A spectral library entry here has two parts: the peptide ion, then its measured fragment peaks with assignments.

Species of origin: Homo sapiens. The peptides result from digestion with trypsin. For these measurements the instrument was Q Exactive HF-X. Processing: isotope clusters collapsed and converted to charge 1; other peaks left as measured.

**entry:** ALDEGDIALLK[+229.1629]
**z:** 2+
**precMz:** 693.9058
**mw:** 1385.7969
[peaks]
pic 102.055 intensité 5 immonium E
pic 110.072 intensité 5
pic 120.081 intensité 3
pic 136.076 intensité 5
pic 157.134 intensité 55 a2
pic 173.150 intensité 4
pic 175.120 intensité 5
pic 176.160 intensité 2
pic 181.061 intensité 2
pic 183.113 intensité 3
pic 183.150 intensité 2
pic 185.056 intensité 4
pic 185.129 intensité 43 b2
pic 187.072 intensité 4 int EG
pic 188.160 intensité 2
pic 199.072 intensité 3
pic 201.124 intensité 6 int LD-CO
pic 217.083 intensité 18 int DE-CO
pic 225.197 intensité 6
pic 229.119 intensité 16 int LD
pic 230.171 intensité 53 cleaved tag
pic 242.078 intensité 2
pic 245.078 intensité 45 int DE
pic 248.182 intensité 3
pic 253.192 intensité 4
pic 284.089 intensité 15 int DEG-H2O
pic 286.141 intensité 8 int GDI
pic 298.213 intensité 3 int IAL
pic 300.156 intensité 36 b3
pic 301.208 intensité 2
pic 302.099 intensité 31 int DEG
pic 311.172 intensité 3
pic 355.126 intensité 3
pic 357.178 intensité 8 int GDIA
pic 358.162 intensité 3 int LDE
pic 368.219 intensité 4
pic 369.178 intensité 8
pic 373.137 intensité 4
pic 376.277 intensité 100 y1
pic 397.173 intensité 6
pic 399.116 intensité 11
pic 415.184 intensité 4 int LDEG
pic 417.126 intensité 32 int DEGD
pic 429.199 intensité 4 b4
pic 468.210 intensité 6 b5-H2O
pic 470.153 intensité 3
pic 485.190 intensité 3
pic 486.221 intensité 3 b5
pic 488.164 intensité 5
pic 489.361 intensité 85 y2
pic 512.200 intensité 4
pic 530.211 intensité 7
pic 555.244 intensité 3
pic 556.368 intensité 2
pic 583.238 intensité 6 b6-H2O
pic 601.249 intensité 9 b6
pic 602.446 intensité 62 y3
pic 669.311 intensité 2
pic 673.483 intensité 90 y4
pic 786.568 intensité 18 y5
pic 901.596 intensité 6 y6
pic 935.455 intensité 5
pic 958.617 intensité 14 y7
pic 1202.688 intensité 4 y9
Estimated probability: 0.99

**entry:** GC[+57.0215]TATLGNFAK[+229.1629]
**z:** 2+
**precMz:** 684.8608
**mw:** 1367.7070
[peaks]
pic 101.071 intensité 7
pic 110.072 intensité 5
pic 120.081 intensité 8 immonium F
pic 133.043 intensité 14 immonium C(cam)
pic 136.076 intensité 5
pic 145.098 intensité 6 int TA-CO
pic 155.082 intensité 5 int TA-H2O
pic 169.134 intensité 3
pic 171.077 intensité 6
pic 171.113 intensité 3 int LG
pic 172.072 intensité 4 int GN
pic 173.093 intensité 19 int TA
pic 173.150 intensité 6
pic 175.119 intensité 12
pic 182.093 intensité 4
pic 184.072 intensité 3
pic 187.145 intensité 14 int TL-CO
pic 188.160 intensité 4
pic 190.065 intensité 8 a2
pic 197.129 intensité 5 int TL-H2O
pic 201.033 intensité 12
pic 210.088 intensité 30
pic 212.104 intensité 7
pic 215.140 intensité 6 int TL
pic 218.060 intensité 29 b2
pic 228.098 intensité 35
pic 230.171 intensité 81 cleaved tag
pic 237.124 intensité 6
pic 242.114 intensité 4
pic 244.076 intensité 7
pic 256.130 intensité 18 int TAT-H2O
pic 274.141 intensité 12 int TAT
pic 281.125 intensité 5
pic 285.154 intensité 6 int LGN
pic 286.124 intensité 5
pic 301.097 intensité 29 b3-H2O
pic 303.178 intensité 5
pic 319.108 intensité 14 b3
pic 319.141 intensité 5 int GNF
pic 341.219 intensité 4
pic 364.162 intensité 5
pic 372.134 intensité 10 b4-H2O
pic 376.277 intensité 78 y1
pic 382.173 intensité 6
pic 389.181 intensité 5
pic 431.246 intensité 5
pic 447.314 intensité 85 y2
pic 455.172 intensité 4
pic 473.182 intensité 5 b5-H2O
pic 541.244 intensité 3
pic 594.383 intensité 46 y3
pic 691.399 intensité 5 y4-NH3
pic 708.426 intensité 25 y4
pic 748.422 intensité 9 y5-NH3
pic 765.448 intensité 100 y5
pic 819.439 intensité 4
pic 878.532 intensité 33 y6
pic 979.580 intensité 22 y7
pic 1050.617 intensité 6 y8
pic 1211.570 intensité 6
pic 1213.581 intensité 4
pic 1304.694 intensité 4
pic 1368.697 intensité 9
pic 1368.799 intensité 5
Estimated probability: 0.99

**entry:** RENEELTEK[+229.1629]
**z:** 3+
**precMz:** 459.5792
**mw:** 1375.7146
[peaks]
pic 101.071 intensité 5
pic 102.055 intensité 40 immonium E
pic 110.072 intensité 37
pic 112.087 intensité 6 immonium R-NH3
pic 136.076 intensité 8
pic 143.119 intensité 4
pic 149.045 intensité 7
pic 157.109 intensité 3
pic 158.093 intensité 6
pic 161.998 intensité 3
pic 167.056 intensité 8
pic 167.093 intensité 3
pic 168.055 intensité 3
pic 175.119 intensité 25
pic 181.061 intensité 14
pic 185.093 intensité 6
pic 195.077 intensité 6
pic 199.072 intensité 8
pic 203.103 intensité 9
pic 213.088 intensité 4
pic 214.785 intensité 7
pic 214.794 intensité 24
pic 217.082 intensité 28
pic 221.085 intensité 3
pic 222.085 intensité 3
pic 225.043 intensité 17
pic 226.043 intensité 9
pic 230.171 intensité 57 cleaved tag
pic 231.098 intensité 10
pic 239.096 intensité 11
pic 239.115 intensité 6
pic 240.095 intensité 6
pic 241.082 intensité 7
pic 244.158 intensité 4 y2-H2O(2+)
pic 245.077 intensité 7
pic 248.181 intensité 6
pic 286.152 intensité 5 b2
pic 299.062 intensité 8
pic 300.063 intensité 10
pic 376.277 intensité 100 y1
pic 383.168 intensité 3 b3-NH3
pic 400.195 intensité 17 b3
pic 417.058 intensité 3
pic 428.026 intensité 3
pic 447.314 intensité 3
pic 484.216 intensité 7
pic 484.246 intensité 3
pic 487.309 intensité 13 y2-H2O
pic 501.243 intensité 22 a4
pic 505.319 intensité 62 y2
pic 507.318 intensité 40
pic 512.211 intensité 6 b4-NH3
pic 529.238 intensité 48 b4
pic 588.358 intensité 4 y3-H2O
pic 606.368 intensité 46 y3
pic 613.259 intensité 3
pic 630.286 intensité 47 a5
pic 641.255 intensité 3 b5-NH3
pic 644.376 intensité 27
pic 658.281 intensité 78 b5
pic 743.370 intensité 16 a6
pic 771.364 intensité 4 b6
pic 854.401 intensité 4 b7-H2O
pic 917.618 intensité 5
Estimated probability: 0.99